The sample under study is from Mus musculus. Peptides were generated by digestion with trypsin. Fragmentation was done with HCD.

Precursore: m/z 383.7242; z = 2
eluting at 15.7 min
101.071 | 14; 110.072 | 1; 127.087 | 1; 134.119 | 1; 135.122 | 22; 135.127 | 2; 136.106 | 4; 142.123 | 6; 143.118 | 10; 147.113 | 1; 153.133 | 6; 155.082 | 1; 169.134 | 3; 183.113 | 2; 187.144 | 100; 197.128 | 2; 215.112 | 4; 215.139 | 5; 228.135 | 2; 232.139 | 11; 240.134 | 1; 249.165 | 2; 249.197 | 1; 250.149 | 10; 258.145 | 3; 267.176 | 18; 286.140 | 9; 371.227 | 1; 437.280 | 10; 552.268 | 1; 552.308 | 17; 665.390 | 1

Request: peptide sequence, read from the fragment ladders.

Precursor m/z 383.7242, charge 2+, neutral mass 765.434 Da.

Series: y; read from: C-terminus; start: water plus a proton (19.018):
y1 153.133: +134.115 = K(+6.02)
y2 267.176: +114.043 = N
y4 437.280: +170.104 = a gap, perhaps A + V, or G + L/I
y5 552.308: +115.028 = D
y6 665.390: +113.082 = L/I
MH+ - last y ion: 101.05 = T

Partial sequence: TLD[170.104]NK[Label:13C(6)]. L stands for leucine or isoleucine, which have the same mass.

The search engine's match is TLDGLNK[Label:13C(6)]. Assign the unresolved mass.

Gap 170.104 -> GL (170.106)
The whole peptide comes to 765.433 Da, against 765.434 measured.

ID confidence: high
Peak identities: 135.12 [y1-H2O]; 136.11 [y1-NH3]; 153.13 [y1]; 187.14 [a2]; 197.13 [b2-H2O]; 215.14 [b2]; 228.14 [internal-LN]; 249.17 [y2-H2O]; 250.15 [y2-NH3]; 267.18 [y2]; 286.14 [internal-LDG]; 437.28 [y4]; 552.31 [y5]; 665.39 [y6]